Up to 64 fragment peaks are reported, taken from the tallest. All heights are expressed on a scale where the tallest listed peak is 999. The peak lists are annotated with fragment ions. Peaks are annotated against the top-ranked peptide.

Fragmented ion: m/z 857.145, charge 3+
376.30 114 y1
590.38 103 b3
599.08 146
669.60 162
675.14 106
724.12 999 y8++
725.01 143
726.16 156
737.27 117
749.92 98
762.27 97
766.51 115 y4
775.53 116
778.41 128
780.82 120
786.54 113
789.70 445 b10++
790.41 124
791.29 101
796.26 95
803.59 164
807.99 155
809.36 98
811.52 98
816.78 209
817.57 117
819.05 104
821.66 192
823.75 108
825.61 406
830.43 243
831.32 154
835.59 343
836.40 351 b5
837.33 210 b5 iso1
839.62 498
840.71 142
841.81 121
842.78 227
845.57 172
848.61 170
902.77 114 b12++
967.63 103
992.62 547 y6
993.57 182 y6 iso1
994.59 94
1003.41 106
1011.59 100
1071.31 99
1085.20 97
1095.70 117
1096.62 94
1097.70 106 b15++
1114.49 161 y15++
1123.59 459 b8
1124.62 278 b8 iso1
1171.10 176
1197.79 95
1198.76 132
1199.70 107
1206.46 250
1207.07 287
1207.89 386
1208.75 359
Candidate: [+229.1629]-LSC[+57.0215]FVTGEPK[+229.1629]PETVW[+3.9949]K[+229.1629]
Reliability: 0.85
Molecular formula: C109[13C]12H192N23[15N]3O32S; Matched intensity: 34%; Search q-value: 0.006; Protein match: Obscurin (Obscn, A2AAJ9); Location: 255-270; Protein's organism: Mus musculus

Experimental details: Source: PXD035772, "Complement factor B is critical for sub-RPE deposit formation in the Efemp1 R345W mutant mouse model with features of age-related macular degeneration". Sample from Mus musculus. The digesting enzyme was trypsin. These are CID spectra acquired on Orbitrap Fusion Lumos. Fragment masses are of low resolution, good to about 0.5 m/z.